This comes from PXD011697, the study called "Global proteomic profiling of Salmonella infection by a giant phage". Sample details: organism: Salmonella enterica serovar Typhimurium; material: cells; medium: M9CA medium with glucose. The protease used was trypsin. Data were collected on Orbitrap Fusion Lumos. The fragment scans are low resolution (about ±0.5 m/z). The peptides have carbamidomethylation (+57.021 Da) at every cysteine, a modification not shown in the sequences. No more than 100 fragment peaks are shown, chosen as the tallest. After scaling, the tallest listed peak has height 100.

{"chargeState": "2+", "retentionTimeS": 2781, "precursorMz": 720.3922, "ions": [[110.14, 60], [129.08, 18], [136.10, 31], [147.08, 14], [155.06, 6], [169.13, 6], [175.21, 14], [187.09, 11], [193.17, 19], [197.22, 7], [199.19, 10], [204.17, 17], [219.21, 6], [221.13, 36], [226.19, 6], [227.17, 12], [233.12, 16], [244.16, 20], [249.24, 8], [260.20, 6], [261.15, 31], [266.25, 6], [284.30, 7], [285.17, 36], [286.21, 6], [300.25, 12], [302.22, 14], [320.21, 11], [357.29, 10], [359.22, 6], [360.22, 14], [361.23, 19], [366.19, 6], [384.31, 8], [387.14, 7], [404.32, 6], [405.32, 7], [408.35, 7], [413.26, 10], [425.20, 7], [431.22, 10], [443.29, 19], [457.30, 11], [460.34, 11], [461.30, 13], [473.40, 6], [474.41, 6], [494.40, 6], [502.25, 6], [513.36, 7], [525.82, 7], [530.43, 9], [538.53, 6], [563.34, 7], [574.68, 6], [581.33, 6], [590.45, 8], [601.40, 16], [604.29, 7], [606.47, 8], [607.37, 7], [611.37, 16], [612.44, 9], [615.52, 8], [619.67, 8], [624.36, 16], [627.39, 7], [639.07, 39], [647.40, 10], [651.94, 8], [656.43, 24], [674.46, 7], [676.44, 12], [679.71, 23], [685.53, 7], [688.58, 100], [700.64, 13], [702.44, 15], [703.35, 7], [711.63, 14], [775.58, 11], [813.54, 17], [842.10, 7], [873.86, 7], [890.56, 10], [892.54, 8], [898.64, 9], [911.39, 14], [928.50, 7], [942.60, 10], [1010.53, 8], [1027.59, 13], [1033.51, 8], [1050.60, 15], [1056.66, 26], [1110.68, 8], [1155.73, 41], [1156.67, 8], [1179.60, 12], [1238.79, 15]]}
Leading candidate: HM(+15.99)VNELVANLRK (confidence 0.99)
Molecular formula: C61H106N20O18S
Calculated monoisotopic mass: 1438.7715 Da
Explained intensity: 20%
Observed mass: 1438.770 Da
Order not fixed by the main ion series: L6-V7, N9-R11
Ion assignments: 147.08 = y1, 530.43 = y4, 601.40 = y5, 813.54 = y7, 942.60 = y8, 1056.66 = y9, 1155.73 = y10, 651.94 = y11²⁺, 285.17 = b2, 384.31 = b3, 627.39 = b5, 647.40 = b11²⁺, 129.08 = y1-H2O, 513.36 = y4-NH3, 366.19 = b3-H2O, 892.54 = b8-H2O, 711.63 = parent-H2O²⁺, 1156.67 = y10 isotope